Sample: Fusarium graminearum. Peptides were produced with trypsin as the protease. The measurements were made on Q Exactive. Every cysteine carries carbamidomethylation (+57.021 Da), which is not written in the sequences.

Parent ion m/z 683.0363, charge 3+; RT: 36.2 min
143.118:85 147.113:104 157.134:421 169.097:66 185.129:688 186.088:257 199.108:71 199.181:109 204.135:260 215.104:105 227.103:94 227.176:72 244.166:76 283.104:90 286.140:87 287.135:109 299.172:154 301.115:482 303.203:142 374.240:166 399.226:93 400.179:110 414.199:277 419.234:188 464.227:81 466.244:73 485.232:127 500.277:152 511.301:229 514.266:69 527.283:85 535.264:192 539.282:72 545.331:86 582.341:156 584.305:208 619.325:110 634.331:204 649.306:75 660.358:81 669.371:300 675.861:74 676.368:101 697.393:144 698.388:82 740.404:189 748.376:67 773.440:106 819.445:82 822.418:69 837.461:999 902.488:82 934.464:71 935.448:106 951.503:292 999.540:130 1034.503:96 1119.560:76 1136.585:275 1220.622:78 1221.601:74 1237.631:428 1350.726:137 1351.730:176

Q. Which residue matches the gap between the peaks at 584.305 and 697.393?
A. A gap of 113.088 fits leucine or isoleucine (L/I), residue mass 113.084.

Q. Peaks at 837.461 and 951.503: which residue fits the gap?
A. The two peaks differ by 114.042; this matches asparagine (N), residue mass 114.043.

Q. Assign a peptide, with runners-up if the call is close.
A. {"LAVDGQIITGQNPASAHAVGK": "99%"}

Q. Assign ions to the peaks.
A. 147.11: y1, 157.13: a2, 169.10: int PA, 185.13: b2, 186.09: int GQ, 199.18: int II-CO, 204.14: y2, 215.10: int VD, 227.18: int II, 286.14: int AVD, 287.14: int TGQ, 299.17: int GQI, 301.12: int DGQ, 303.20: y3, 374.24: y4, 399.23: b4, 414.20: int DGQI, 419.23: y9++, 464.23: int PASAH, 511.30: y5, 535.26: int PASAHA, 582.34: y6, 584.31: b6, 619.33: y13++, 669.37: y7, 675.86: y14++, 676.37: y14++ isotope, 697.39: b7, 740.40: y8, 819.45: y9-H2O, 837.46: y9, 951.50: y10, 1119.56: y12-NH3, 1136.59: y12, 1237.63: y13, 1350.73: y14, 1351.73: y14 isotope